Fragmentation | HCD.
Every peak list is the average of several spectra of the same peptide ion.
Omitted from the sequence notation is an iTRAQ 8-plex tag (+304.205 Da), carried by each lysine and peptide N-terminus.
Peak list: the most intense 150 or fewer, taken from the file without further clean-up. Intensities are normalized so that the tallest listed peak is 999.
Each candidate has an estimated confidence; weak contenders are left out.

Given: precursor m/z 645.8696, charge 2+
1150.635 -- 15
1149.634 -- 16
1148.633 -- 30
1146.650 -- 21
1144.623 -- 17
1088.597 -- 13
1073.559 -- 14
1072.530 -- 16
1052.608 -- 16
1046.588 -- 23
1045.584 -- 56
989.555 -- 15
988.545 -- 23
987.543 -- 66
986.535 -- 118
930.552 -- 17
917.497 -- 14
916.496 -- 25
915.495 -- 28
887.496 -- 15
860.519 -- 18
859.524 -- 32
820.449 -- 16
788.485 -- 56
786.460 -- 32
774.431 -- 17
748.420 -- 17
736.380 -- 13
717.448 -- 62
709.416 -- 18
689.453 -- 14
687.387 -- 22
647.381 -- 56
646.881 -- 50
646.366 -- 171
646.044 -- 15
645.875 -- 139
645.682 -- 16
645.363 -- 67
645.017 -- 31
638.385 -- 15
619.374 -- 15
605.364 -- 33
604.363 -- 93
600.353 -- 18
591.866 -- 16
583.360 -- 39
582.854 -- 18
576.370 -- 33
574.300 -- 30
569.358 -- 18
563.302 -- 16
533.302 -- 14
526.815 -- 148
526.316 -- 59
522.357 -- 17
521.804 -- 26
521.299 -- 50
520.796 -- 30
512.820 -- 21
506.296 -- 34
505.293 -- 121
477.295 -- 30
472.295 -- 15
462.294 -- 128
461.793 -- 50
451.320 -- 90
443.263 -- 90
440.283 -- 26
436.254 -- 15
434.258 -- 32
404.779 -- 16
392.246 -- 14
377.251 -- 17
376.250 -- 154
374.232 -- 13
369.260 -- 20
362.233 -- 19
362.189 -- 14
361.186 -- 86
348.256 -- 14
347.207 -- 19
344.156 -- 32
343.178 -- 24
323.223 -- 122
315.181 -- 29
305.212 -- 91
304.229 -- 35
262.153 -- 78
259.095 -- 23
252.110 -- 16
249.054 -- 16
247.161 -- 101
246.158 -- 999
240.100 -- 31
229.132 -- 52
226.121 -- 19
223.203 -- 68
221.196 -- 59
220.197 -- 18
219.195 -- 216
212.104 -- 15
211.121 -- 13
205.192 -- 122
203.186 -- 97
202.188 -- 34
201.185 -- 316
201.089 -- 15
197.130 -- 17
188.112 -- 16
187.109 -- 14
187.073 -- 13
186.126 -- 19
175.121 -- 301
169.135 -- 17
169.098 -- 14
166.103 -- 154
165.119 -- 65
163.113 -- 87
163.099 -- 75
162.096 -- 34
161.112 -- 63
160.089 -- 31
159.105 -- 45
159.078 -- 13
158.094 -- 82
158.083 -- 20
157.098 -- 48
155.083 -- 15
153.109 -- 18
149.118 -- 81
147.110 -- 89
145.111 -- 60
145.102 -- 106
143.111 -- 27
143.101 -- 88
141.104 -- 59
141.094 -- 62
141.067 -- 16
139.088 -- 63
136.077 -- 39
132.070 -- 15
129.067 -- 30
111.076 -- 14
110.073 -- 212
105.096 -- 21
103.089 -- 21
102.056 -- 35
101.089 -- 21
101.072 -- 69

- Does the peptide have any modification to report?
  Yes, the peptide bears deamidation on N8.

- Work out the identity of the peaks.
  immonium E (102.056) | y1-NH3 (158.094) | y1 (175.121) | y2-NH3 (229.132) | y2 (246.158) | y2 isotope (247.161) | whole tag (305.212) | y3-H2O (343.178) | y3-NH3 (344.156) | a1 (348.256) | y3 (361.186) | y3 isotope (362.189) | b1 (376.250) | b1 isotope (377.251) | a2 (477.295) | b2 (505.293) | b2 isotope (506.296) | y6 (574.300) | a3 (576.370) | b3 (604.363) | b3 isotope (605.364) | p 2+ (645.875) | p 2+ isotope (646.366) | y7 (687.387) | a4 (689.453) | b4 (717.448) | y8 (786.460) | b5 (788.485) | b6 (859.524) | b6 isotope (860.519) | y9 (915.495) | y9 isotope (916.496) | y9 2nd isotope (917.497) | b7 (930.552) | b8 (1045.584) | b8 isotope (1046.588)

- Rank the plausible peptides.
  #1 AEVLAAAN[+0.9840]AR: near certain

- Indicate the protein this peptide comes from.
  Large ribosomal subunit protein bL9 (rplI, P0A7R1), residues 59 to 68.

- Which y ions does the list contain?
  y1, y2, y3, y6, y7, y8 and y9.

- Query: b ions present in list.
  b1, b2, b3, b4, b5, b6, b7 and b8.